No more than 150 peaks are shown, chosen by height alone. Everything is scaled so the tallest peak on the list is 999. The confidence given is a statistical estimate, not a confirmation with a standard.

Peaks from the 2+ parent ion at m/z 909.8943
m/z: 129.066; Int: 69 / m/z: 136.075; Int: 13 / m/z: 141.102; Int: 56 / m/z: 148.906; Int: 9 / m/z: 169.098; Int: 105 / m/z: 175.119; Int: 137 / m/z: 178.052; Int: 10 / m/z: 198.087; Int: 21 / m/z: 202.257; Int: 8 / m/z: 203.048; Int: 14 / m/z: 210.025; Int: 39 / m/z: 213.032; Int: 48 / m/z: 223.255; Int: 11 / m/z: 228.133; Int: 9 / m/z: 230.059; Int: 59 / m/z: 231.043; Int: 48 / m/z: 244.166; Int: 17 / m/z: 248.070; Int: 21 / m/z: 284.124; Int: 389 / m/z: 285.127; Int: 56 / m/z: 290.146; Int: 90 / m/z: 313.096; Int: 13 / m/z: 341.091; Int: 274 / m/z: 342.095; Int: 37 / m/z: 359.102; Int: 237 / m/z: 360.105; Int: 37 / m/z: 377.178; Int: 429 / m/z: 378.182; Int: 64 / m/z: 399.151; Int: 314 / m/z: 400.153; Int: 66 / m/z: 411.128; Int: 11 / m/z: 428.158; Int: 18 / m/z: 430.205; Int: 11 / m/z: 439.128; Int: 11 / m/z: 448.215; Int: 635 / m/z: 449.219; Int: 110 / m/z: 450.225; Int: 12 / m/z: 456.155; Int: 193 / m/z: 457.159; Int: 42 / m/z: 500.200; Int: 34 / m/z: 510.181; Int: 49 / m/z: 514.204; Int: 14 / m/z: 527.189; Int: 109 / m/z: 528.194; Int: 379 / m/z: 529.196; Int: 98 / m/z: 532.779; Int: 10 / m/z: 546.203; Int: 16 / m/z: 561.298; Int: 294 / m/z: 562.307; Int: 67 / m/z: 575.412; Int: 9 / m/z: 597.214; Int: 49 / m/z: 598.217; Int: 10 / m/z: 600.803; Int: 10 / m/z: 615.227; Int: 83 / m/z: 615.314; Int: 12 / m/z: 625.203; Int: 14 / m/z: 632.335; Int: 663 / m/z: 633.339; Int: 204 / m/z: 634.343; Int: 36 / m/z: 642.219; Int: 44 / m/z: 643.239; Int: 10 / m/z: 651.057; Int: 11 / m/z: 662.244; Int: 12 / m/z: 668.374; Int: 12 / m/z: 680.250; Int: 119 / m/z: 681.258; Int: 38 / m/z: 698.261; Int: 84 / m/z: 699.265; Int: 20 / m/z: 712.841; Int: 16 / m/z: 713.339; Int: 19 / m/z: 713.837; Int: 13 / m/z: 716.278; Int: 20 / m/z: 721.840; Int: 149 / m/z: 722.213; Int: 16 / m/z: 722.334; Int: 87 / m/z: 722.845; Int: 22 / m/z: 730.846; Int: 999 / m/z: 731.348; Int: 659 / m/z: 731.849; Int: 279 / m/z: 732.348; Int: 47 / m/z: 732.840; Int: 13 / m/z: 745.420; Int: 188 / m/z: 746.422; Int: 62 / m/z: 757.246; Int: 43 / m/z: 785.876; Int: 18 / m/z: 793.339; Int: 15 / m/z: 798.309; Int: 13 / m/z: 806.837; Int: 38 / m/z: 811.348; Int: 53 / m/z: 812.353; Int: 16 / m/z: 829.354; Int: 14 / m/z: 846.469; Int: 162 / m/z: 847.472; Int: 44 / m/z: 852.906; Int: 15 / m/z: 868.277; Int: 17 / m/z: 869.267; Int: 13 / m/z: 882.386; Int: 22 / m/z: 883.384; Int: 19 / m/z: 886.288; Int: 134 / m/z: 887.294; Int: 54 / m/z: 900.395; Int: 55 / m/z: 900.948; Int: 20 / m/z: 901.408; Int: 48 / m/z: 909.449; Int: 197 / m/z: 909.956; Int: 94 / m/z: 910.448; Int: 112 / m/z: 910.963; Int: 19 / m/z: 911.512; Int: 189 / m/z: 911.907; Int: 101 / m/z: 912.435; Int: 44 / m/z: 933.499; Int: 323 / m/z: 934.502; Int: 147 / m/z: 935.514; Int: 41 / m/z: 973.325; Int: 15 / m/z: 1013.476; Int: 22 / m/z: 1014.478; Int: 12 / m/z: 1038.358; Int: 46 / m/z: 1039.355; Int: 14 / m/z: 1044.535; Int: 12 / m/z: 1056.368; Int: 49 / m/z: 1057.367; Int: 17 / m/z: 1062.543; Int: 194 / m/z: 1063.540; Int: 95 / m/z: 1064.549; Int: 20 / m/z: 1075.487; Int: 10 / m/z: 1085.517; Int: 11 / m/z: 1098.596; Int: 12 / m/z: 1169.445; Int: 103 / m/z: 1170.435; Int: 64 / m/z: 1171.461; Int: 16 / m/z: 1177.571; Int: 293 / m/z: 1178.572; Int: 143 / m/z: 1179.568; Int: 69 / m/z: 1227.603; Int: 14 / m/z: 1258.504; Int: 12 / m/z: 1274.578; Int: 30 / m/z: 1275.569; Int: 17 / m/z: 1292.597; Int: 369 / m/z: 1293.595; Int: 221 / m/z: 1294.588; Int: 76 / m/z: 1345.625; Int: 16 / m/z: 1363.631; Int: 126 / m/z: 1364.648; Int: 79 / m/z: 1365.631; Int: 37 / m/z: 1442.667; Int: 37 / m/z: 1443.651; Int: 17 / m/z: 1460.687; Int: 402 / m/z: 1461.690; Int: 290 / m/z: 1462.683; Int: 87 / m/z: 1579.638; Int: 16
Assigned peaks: 175.119 is y1 | 290.146 is y2 | 377.178 is y3 | 448.215 is y4 | 561.298 is y5 | 632.335 is y6 | 745.420 is y7 | 846.469 is y8 | 933.499 is y9 | 1062.543 is y10 | 1177.571 is y11 | 1292.597 is y12 | 1363.631 is y13 | 1460.687 is y14 | 730.846 is y14^2 | 231.043 is b2 | 359.102 is b3 | 456.155 is b4 | 527.189 is b5 | 642.219 is b6 | 757.246 is b7 | 886.288 is b8 | 973.325 is b9 | 430.205 is y4-18 | 615.314 is y6-17 | 1044.535 is y10-18 | 1274.578 is y12-18 | 1345.625 is y13-18 | 1442.667 is y14-18 | 1443.651 is y14-17 | 721.840 is y14-18^2 | 785.876 is y15-18^2 | 213.032 is b2-18 | 341.091 is b3-18 | 439.128 is b4-17 | 868.277 is b8-18 | 869.267 is b8-17 | 1169.445 is b11-18 | 203.048 is a2 | 428.158 is a4 | 141.102 is int PA-28 | 169.098 is int PA | 284.124 is int PAD | 342.095 is int DDE-18 | 360.105 is int DDE | 399.151 is int PADD | 528.194 is int PADDE | 615.227 is int PADDES | 285.127 is int PAD isotope | 378.182 is y3 isotope | 400.153 is int PADD isotope | 449.219 is y4 isotope | 450.225 is y4 2nd isotope | 457.159 is b4 isotope | 529.196 is int PADDE isotope | 562.307 is y5 isotope | 633.339 is y6 isotope | 634.343 is y6 2nd isotope | 731.348 is y14^2 isotope | 731.849 is y14^2 2nd isotope | 732.348 is y14^2 3rd isotope | 746.422 is y7 isotope | 847.472 is y8 isotope | 887.294 is b8 isotope | 934.502 is y9 isotope | 1063.540 is y10 isotope | 1064.549 is y10 2nd isotope | 1178.572 is y11 isotope | 1179.568 is y11 2nd isotope | 1293.595 is y12 isotope | 1294.588 is y12 2nd isotope | 1461.690 is y14 isotope | 1462.683 is y14 2nd isotope
Match: C(pyrocam)SQPADDESTIALASDR - 75%; or anything else - 25%

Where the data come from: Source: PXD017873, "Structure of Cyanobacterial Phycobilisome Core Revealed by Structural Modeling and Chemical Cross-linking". Taxonomy: Synechocystis sp. PCC 6803 substr. GT-S. Sample details: treatment: BS3 chemical cross-linking. Protein cleavage by trypsin. MS used: Q Exactive HF.